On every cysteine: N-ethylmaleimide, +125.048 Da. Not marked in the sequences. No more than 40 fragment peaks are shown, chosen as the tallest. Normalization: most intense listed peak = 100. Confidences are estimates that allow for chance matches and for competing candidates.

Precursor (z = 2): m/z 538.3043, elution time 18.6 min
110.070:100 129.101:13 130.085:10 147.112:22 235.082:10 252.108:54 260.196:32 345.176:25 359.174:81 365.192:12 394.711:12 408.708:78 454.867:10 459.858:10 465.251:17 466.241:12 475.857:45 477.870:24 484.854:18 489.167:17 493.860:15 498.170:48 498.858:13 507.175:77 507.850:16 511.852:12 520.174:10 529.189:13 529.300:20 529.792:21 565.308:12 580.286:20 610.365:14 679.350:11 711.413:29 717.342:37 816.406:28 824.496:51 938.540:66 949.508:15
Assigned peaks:
- y1 +K, 147.112
- y2 +I, 260.196
- y6, 610.365
- y7 +T, 711.413
- y8 +L, 824.496
- y9 +N, 938.540
- b2 +HN, 252.108
- b3 +L, 365.192
- b4 +T, 466.241
- b6 +GG, 580.286
- b7 +H, 717.342
- b7++, 359.174
- b8 +V, 816.406
- b8++, 408.708
- b9++ +I, 465.251
- y1-H2O, 129.101
- y1-NH3, 130.085
- b2-NH3, 235.082
- prec-H2O++, 529.300
- prec-NH3++, 529.792
- imm H, 110.070
Proposed peptides:
1. HNLTGGHVIK 0.99
Calculated mass: 1074.5934 Da | Precursor mass error: +0.6 ppm | Bonds covered: 8 of 9 | Precursor neutral mass: 1074.594 Da | Residues the ladder does not order: none

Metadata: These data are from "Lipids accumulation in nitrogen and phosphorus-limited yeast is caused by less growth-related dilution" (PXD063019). Organisms in this study: Yarrowia lipolytica and Rhodotorula toruloides. Cleaved with trypsin. Fragmentation method: HCD.